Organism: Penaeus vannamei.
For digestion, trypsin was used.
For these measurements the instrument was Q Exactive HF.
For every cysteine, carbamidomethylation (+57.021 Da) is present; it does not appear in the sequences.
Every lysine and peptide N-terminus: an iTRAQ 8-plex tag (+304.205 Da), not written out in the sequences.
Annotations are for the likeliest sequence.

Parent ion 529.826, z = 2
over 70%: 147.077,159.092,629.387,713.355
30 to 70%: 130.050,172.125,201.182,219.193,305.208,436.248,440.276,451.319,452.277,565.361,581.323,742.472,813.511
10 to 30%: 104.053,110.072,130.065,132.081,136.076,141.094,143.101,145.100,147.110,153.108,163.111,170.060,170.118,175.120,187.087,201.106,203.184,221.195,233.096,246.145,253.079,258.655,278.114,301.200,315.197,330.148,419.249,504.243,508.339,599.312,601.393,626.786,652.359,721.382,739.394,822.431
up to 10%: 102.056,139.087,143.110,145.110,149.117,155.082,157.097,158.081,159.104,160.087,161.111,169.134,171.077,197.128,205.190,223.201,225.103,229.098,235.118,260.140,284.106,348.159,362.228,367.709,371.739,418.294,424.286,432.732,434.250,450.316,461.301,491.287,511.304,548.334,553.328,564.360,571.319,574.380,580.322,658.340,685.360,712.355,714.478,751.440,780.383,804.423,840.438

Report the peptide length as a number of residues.
8 residues in total.

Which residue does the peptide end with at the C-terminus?
Q, glutamine.

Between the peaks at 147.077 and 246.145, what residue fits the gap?
The spacing comes out at 99.068. That corresponds to valine (V), residue mass 99.068.

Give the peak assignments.
147.077 y1 +Q; 246.145 y2 +V; 362.228 b1 +G; 419.249 b2 +G; 629.387 b4 +PI; 742.472 b5 +I; 813.511 b6 +A; 130.050 y1-NH3; 601.393 a4; 714.478 a5; 305.208 cleaved tag

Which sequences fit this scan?
GGPIIAVQ [0.99]

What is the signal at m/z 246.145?
Peak at m/z 246.145, assigned y2: the last 2 residues (VQ), charge 1+.

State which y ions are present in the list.
y1 and y2.

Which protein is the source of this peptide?
Beta-galactosidase (C7M84_012111, A0A3R7PF85), residues 179 to 186.

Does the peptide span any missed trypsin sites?
No missed sites.